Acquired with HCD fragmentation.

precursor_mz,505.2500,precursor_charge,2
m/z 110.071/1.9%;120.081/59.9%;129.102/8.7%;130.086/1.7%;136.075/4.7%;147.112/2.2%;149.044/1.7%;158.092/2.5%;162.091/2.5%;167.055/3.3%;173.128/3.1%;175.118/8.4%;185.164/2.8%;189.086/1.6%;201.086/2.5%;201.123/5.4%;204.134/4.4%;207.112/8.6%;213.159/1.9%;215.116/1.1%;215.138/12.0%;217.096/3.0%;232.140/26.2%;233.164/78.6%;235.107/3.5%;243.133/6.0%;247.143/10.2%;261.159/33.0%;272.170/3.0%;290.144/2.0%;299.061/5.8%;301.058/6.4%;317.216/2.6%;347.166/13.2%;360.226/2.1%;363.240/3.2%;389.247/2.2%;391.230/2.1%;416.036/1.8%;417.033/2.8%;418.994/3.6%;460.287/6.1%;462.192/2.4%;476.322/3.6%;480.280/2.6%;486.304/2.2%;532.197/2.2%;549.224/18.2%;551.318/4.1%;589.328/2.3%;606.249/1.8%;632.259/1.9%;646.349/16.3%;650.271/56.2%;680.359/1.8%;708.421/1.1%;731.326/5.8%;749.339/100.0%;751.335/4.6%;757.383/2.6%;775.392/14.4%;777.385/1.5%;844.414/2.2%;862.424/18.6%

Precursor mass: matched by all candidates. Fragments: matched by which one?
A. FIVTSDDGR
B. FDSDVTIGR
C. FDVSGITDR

Option A. In terms of matched b and y ions, the counts are 10 for A, 3 for B and 3 for C.

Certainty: 99%
Explained peaks: y1+ 175.118 | y2+ 232.140 | y3+ 347.166 | y4+ 462.192 | y5+ 549.224 | y6+ 650.271 | y7+ 749.339 | y8+ 862.424 | b2+ 261.159 | b3+ 360.226 | y1-NH3+ 158.092 | y2-NH3+ 215.116 | y5-NH3+ 532.197 | y6-H2O+ 632.259 | y7-H2O+ 731.326 | y8-H2O+ 844.414 | a2+ 233.164 | internal VT-CO 173.128 | internal IV-CO 185.164 | internal TS 189.086 | internal VT 201.123 | internal IV 213.159 | immonium F 120.081